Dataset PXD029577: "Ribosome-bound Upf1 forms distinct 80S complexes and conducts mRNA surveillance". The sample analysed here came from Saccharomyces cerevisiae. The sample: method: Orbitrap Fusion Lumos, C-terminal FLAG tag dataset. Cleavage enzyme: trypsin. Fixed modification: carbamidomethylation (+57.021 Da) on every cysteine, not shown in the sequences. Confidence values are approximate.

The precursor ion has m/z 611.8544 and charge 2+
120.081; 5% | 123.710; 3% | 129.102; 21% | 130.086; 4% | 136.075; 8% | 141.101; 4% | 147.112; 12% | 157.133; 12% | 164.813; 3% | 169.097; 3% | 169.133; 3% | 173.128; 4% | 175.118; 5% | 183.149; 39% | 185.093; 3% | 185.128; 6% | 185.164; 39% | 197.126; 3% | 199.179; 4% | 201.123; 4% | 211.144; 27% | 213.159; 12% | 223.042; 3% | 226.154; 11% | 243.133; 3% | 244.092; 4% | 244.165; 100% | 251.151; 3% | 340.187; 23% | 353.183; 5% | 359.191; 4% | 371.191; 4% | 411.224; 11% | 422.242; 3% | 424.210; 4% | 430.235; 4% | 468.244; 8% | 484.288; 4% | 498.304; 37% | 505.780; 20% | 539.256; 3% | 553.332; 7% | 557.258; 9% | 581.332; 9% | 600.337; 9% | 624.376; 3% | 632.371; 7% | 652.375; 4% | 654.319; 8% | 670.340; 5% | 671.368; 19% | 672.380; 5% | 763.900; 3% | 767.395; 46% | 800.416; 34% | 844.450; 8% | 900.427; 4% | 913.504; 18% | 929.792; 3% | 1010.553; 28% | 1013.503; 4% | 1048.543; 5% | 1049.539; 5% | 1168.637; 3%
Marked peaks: 147.112 -> y1 +K | 244.165 -> y2 +P | 359.191 -> y3 +D | 430.235 -> y4 +A | 600.337 -> y6 +GI | 671.368 -> y7 +A | 800.416 -> y8 +E | 913.504 -> y9 +L | 1010.553 -> y10 +P | 505.780 -> y10++ | 213.159 -> b2 +LV | 129.102 -> y1-H2O | 130.086 -> y1-NH3 | 226.154 -> y2-H2O | 185.164 -> a2 | 157.133 -> internal-IA-CO | 183.149 -> internal-PL-CO | 185.128 -> internal-IA | 211.144 -> internal-PL | 243.133 -> internal-LE | 340.187 -> internal-PLE | 371.191 -> internal-LEAG | 411.224 -> internal-PLEA | 468.244 -> internal-PLEAG | 581.332 -> internal-PLEAGI
Match: LVPLEAGIADPK [0.99]
Formula: C56H95N13O17 | Monoisotopic mass: 1221.6969 Da | Bond coverage: 9 of 11 | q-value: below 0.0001 | From protein: TATA-binding protein-associated factor MOT1 (MOT1, P32333) | Location: 1222-1233 | Precursor neutral mass: 1221.694 Da | Order not fixed by the main ion series: L1-V2, G7-I8